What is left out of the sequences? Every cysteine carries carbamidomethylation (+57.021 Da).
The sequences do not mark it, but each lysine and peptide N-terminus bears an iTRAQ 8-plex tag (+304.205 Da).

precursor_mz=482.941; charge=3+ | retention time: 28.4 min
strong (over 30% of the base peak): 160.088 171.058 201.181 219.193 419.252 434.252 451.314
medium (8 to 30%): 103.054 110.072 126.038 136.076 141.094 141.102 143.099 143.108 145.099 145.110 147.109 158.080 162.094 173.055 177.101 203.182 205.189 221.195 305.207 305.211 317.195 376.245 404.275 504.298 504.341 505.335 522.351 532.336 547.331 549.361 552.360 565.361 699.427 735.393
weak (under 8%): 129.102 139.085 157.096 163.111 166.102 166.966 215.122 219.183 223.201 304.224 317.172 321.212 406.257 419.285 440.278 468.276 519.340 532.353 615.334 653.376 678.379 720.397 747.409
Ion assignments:
- 451.31: y1
- 565.36: y2
- 434.25: b1
- 547.33: b2
- 678.38: b3
- 735.39: b4
- 406.26: a1
- 519.34: a2
- 305.21: tag ion
Sequences that fit:
#1 ELMGFNK (confidence 0.99)
Molecular formula: C51[13C]14H107N15[15N]2O17S
Monoisotopic mass: 1445.8162 Da
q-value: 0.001
Measured neutral mass: 1445.801 Da
Order taken from the database: none

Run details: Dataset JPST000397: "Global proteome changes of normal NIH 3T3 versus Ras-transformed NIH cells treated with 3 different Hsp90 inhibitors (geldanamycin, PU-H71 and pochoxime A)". Derived from Mus musculus. Digest: trypsin. Measurements were performed with TripleTOF 5600 as the instrument.